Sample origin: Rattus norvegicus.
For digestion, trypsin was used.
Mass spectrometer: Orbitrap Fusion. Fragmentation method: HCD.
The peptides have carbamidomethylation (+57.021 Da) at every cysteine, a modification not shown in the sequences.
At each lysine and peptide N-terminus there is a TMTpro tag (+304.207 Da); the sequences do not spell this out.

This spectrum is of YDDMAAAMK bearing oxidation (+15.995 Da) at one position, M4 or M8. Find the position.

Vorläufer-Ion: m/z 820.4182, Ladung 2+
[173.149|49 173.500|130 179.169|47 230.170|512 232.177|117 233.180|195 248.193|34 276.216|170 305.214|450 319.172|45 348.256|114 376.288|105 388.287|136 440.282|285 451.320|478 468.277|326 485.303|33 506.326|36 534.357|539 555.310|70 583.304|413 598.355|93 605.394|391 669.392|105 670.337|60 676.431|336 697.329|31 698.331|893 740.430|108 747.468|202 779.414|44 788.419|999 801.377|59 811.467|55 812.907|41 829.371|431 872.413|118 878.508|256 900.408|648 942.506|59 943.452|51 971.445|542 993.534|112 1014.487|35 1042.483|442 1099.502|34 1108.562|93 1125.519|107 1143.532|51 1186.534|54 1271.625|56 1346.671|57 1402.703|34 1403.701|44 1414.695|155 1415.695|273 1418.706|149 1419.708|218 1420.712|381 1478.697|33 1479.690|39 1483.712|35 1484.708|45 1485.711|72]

The evidence from b5 at 900.408, b6 at 971.445 and b7 at 1042.483 fits M8 and not M4. The site is M8, and the peptide is written YDDMAAAM[+15.9949]K.

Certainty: very strong
Fragment ions: 305.214 -> tag ion, 440.282 -> a1, 451.320 -> y1, 468.277 -> b1, 534.357 -> y2-CH4SO, 555.310 -> a2, 583.304 -> b2, 598.355 -> y2, 605.394 -> y3-CH4SO, 669.392 -> y3, 670.337 -> a3, 676.431 -> y4-CH4SO, 698.331 -> b3, 740.430 -> y4, 747.468 -> y5-CH4SO, 788.419 -> precursor-CH4SO 2+, 801.377 -> a4, 811.467 -> y5, 829.371 -> b4, 872.413 -> a5, 878.508 -> y6-CH4SO, 900.408 -> b5, 942.506 -> y6, 943.452 -> a6, 971.445 -> b6, 993.534 -> y7-CH4SO, 1014.487 -> a7, 1042.483 -> b7, 1108.562 -> y8-CH4SO, 1125.519 -> b8-CH4SO